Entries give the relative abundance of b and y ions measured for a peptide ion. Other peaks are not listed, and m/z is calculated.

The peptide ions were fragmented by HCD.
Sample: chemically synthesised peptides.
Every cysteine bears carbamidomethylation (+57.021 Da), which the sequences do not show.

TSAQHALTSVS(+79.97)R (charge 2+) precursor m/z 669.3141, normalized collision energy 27
	175.1190 (240) [y1]
	189.0870 (280) [b2]
	260.1241 (120) [b3]
	342.1173 (140) [y2]
	388.1827 (569) [b4]
	525.2416 (999) [b5]
	528.2178 (90) [y4]
	575.2742 (200) [y10^2]
	596.2787 (929) [b6]
	709.3628 (689) [b7]
	742.3495 (260) [y6]
	810.4105 (230) [b8]
	813.3866 (330) [y7]
	950.4455 (390) [y8]

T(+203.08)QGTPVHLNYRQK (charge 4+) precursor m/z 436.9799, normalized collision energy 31
	147.1128 (30) [y1]
	385.5525 (80) [y9^3]
	411.2350 (20) [y6^2]
	431.2725 (20) [y3]
	479.7645 (380) [y7^2]
	577.8251 (739) [y9^2]
	594.3358 (20) [y4]
	628.3489 (110) [y10^2]
	656.8597 (999) [y11^2]
	708.3787 (210) [y5]
	720.8890 (20) [y12^2]
	821.4628 (190) [y6]
	958.5217 (180) [y7]
	1057.5901 (70) [y8]
	1154.6429 (20) [y9]

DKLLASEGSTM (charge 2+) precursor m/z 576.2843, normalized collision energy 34
	150.0583 (999) [y1]
	244.1292 (260) [b2]
	251.1060 (709) [y2]
	338.1380 (30) [y3]
	357.2133 (320) [b3]
	470.2973 (380) [b4]
	524.2021 (30) [y5]
	541.3344 (310) [b5]
	611.2341 (60) [y6]
	628.3665 (90) [b6]
	682.2712 (60) [y7]
	757.4091 (100) [b7]
	814.4305 (140) [b8]
	901.4625 (110) [b9]
	1002.5102 (80) [b10]